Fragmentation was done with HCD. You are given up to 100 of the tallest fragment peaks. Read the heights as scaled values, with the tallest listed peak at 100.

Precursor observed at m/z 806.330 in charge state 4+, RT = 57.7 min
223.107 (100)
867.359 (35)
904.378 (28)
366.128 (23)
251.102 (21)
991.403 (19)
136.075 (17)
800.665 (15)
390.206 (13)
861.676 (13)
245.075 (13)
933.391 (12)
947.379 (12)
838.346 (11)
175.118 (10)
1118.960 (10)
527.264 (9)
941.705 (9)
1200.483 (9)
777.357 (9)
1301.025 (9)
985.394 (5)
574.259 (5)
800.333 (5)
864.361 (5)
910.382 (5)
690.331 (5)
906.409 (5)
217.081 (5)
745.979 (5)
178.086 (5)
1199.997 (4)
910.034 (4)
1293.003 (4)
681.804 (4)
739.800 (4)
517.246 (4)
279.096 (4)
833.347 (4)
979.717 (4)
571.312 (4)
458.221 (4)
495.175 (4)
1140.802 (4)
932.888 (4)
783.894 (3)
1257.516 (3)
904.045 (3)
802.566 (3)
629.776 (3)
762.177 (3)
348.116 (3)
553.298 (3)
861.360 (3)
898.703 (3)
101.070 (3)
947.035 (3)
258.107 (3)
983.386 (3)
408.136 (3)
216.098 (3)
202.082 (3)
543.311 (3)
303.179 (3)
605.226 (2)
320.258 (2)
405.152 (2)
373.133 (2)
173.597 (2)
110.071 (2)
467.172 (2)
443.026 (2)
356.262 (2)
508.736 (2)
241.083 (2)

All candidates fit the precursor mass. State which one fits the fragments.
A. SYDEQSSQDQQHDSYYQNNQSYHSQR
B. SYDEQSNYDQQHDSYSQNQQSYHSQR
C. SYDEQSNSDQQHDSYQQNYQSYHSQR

Pick B, SYDEQSNYDQQHDSYSQNQQSYHSQR.

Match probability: 99%
Fragment matches: 223.11 (a2), 867.36 (y21³⁺), 366.13 (b3), 251.10 (b2), 991.40 (y24³⁺), 136.08 (immonium Y), 390.21 (y3), 245.08 (DE internal), 838.35 (y20³⁺), 175.12 (y1), 527.26 (y4), 777.36 (y6), 574.26 (y9²⁺), 800.33 (y19³⁺), 864.36 (y14²⁺), 690.33 (y5), 217.08 (DE-CO internal), 745.98 (y18³⁺), 1200.00 (y19²⁺), 910.03 (y22³⁺), 681.80 (y11²⁺), 517.25 (y8²⁺), 279.10 (YD internal), 495.18 (b4), 932.89 (y15²⁺), 629.78 (y10-NH3²⁺), 348.12 (b3-H2O), 101.07 (immonium Q), 258.11 (EQ internal), 408.14 (YDE internal), 216.10 (QS internal), 202.08 (SN internal), 303.18 (y2), 605.23 (b5-H2O), 373.13 (DEQ internal), 110.07 (immonium H), 467.17 (a4), 508.74 (y8-NH3²⁺)